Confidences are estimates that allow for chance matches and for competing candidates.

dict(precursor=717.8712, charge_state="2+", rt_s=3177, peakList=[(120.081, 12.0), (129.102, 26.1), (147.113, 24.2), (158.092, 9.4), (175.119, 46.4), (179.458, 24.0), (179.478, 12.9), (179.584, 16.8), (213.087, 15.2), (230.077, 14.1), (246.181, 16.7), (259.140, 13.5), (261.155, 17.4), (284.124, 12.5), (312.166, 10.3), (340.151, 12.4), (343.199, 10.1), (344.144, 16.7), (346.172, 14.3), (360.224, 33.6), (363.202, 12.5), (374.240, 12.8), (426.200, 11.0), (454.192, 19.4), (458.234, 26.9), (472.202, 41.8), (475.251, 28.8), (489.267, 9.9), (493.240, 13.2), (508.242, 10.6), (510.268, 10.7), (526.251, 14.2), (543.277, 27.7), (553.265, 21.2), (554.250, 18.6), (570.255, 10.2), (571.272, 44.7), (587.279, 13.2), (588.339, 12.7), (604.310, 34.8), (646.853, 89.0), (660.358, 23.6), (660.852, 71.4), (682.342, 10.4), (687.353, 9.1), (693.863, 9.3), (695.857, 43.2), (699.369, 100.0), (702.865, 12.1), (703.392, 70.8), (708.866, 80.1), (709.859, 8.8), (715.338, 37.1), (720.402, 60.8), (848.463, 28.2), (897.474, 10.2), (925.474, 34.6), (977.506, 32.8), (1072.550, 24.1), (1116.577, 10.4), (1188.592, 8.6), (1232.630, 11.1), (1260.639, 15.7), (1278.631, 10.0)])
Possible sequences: {"[Acetyl]-STAREQPIFSTR": "99%"}
Molecular formula: C61H99N19O21 | Calculated monoisotopic mass: 1433.7263 Da | Mass error: +1.1 ppm | Intensity explained: 34% | Cleavages seen: 6 of 11 | From protein: Homer protein homolog 3 (Homer3, Q99JP6) | Neutral mass: 1433.728 Da | Order taken from the database: S1-R4, P7-I8, S10-T11
Annotation: {"175.119": "y1", "363.202": "y3", "510.268": "y4", "720.402": "y6", "848.463": "y7", "977.506": "y8", "458.234": "b4", "587.279": "b5", "715.338": "b6", "925.474": "b8", "1072.550": "b9", "158.092": "y1-NH3", "259.140": "y2-NH3", "346.172": "y3-NH3", "493.240": "y4-NH3", "1116.577": "y9-NH3", "213.087": "b2-H2O", "284.124": "b3-H2O", "570.255": "b5-NH3", "897.474": "a8", "708.866": "precursor-H2O^2", "120.081": "F immonium"}

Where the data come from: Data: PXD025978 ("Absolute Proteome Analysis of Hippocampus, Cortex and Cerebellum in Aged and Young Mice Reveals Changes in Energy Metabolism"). Organism of origin: Mus musculus. Proteins were cut into peptides with trypsin. The peptide ions were fragmented by HCD; the mass spectrometer was Q Exactive HF.